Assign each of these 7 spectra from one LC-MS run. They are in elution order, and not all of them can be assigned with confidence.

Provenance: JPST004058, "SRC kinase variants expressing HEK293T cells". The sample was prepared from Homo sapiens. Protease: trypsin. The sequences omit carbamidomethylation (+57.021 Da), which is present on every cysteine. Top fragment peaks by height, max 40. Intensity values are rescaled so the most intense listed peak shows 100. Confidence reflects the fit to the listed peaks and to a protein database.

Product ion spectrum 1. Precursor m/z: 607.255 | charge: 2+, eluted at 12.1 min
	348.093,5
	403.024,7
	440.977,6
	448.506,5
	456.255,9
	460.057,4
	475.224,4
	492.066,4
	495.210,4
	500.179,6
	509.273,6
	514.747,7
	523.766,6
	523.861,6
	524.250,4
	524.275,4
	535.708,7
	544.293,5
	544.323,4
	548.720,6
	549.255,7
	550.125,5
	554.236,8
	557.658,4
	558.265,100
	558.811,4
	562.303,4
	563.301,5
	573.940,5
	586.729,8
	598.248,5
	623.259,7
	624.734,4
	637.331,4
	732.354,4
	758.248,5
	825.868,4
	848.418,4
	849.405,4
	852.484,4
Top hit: S[Phospho]PTPKS[Phospho]PPSR (0.40) / SPT[Phospho]PKS[Phospho]PPSR (0.25) / S[Phospho]PT[Phospho]PKSPPSR (0.20)
Peak labels, assuming the first: 348.09 b(3)-H2O | 456.26 y(4) | 475.22 y(8)++ | 514.75 y(9)-H2O++ | 558.27 prec-H3PO4++ | 598.25 prec-H2O++ | 623.26 y(5) | 758.25 b(6) | 848.42 y(7)

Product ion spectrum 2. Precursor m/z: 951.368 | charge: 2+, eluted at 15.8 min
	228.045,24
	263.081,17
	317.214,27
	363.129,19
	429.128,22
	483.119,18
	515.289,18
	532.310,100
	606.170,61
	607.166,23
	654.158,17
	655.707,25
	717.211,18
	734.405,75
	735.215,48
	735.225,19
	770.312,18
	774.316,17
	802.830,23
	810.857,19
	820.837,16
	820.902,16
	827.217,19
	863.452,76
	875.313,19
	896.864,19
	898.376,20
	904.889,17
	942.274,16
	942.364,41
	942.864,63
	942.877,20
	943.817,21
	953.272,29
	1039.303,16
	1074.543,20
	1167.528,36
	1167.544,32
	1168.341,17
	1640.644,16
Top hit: TCTY[Phospho]EGCSETTSQVAK (0.99)
Peak labels: 317.21 y(3) | 363.13 b(3) | 515.29 y(5)-NH3 | 532.31 y(5) | 606.17 b(4) | 717.21 b(5)-H2O | 734.41 y(7) | 735.22 b(5) | 770.31 y(13)++ | 820.84 y(14)++ | 863.45 y(8) | 942.36 prec-H2O++ | 942.86 prec-NH3++ | 1039.30 b(8) | 1167.53 y(11) | 1168.34 b(9) | 1640.64 y(14)

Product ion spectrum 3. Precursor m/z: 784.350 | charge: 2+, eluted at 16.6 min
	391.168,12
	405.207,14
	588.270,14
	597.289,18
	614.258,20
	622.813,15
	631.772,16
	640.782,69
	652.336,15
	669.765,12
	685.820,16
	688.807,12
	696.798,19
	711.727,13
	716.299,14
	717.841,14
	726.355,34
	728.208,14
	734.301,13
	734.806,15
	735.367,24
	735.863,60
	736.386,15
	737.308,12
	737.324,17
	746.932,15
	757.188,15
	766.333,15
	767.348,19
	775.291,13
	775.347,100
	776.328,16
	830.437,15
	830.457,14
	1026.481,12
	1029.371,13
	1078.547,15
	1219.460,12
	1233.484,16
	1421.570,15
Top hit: WTSQHS[Phospho]NTQTLGK (0.60) / WTSQHSNT[Phospho]QTLGK (0.15) / WTSQHSNTQT[Phospho]LGK (0.10)
Peak labels, assuming the first: 588.27 y(10)-H2O++ | 631.77 y(11)-H2O++ | 640.78 y(11)++ | 735.37 prec-H3PO4++ | 775.35 prec-H2O++ | 830.44 y(8)-H3PO4 | 1233.48 b(10)-H2O | 1421.57 b(12)

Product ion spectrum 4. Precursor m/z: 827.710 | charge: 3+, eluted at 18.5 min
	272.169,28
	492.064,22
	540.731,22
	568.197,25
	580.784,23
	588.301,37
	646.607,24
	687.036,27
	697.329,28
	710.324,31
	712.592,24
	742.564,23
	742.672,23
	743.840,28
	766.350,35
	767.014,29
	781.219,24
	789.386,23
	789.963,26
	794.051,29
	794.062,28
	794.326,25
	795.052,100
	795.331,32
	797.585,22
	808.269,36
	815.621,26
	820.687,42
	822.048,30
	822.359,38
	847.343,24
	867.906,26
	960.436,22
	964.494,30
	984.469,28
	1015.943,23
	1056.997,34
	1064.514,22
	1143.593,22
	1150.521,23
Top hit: SPAPVQS[Phospho]PRPQSQPPHSSPS[Phospho]PR (0.20) / S[Phospho]PAPVQSPRPQSQPPHSSPS[Phospho]PR (0.15) / SPAPVQS[Phospho]PRPQSQPPHSS[Phospho]PSPR (0.10) / S[Phospho]PAPVQSPRPQSQPPHSS[Phospho]PSPR (0.05)
Peak labels, assuming the first: 272.17 y(2) | 742.67 y(19)+++ | 766.35 y(20)+++ | 795.05 prec-H3PO4+++ | 822.05 prec-NH3+++ | 847.34 y(7) | 867.91 y(15)++ | 1064.51 y(19)-H3PO4++

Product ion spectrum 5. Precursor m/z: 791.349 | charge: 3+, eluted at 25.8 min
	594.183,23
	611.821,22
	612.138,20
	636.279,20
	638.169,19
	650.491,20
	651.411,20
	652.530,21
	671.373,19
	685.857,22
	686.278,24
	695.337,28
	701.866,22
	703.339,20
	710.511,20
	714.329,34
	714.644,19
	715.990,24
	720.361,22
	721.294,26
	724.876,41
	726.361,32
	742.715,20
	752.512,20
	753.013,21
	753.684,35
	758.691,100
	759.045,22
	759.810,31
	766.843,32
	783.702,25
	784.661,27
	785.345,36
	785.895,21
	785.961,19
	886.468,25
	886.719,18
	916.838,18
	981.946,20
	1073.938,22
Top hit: none found

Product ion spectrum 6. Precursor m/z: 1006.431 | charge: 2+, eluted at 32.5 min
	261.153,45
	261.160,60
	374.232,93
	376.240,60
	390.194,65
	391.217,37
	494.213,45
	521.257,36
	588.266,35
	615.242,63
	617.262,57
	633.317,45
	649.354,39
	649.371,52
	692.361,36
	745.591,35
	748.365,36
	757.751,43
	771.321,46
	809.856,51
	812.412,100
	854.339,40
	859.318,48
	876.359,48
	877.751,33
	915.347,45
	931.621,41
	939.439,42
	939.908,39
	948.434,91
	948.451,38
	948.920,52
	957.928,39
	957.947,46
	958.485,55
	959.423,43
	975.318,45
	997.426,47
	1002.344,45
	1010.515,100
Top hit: FLEENS[Phospho]SDPTYTSSLGGK (0.45) / FLEENSS[Phospho]DPTYTSSLGGK (0.45)
Peak labels, assuming the first: 261.15 y(3) | 261.16 b(2) | 649.35 y(7) | 812.41 y(8) | 876.36 y(16)++ | 997.43 prec-H2O++ | 1002.34 b(8) | 1010.52 y(10)

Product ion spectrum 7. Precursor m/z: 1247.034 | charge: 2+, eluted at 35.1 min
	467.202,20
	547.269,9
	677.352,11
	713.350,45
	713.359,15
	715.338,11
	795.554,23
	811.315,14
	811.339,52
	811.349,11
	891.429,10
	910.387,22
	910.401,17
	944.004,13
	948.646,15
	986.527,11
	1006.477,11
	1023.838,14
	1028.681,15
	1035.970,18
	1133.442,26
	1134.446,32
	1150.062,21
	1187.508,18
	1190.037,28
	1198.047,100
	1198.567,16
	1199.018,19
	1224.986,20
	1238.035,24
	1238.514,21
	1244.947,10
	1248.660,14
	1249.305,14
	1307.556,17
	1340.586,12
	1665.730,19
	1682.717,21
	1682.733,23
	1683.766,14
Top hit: VKAS[Phospho]PITNDGEDEFVPS[Phospho]DGLDK (0.85)
Peak labels: 547.27 y(5) | 713.35 y(7)-H3PO4 | 811.32 y(7) | 891.43 b(8) | 910.39 y(8) | 1006.48 b(9) | 1133.44 y(20)++ | 1198.05 prec-H3PO4++ | 1238.04 prec-H2O++ | 1238.51 prec-NH3++ | 1307.56 b(12) | 1665.73 b(15)-NH3 | 1682.73 b(15)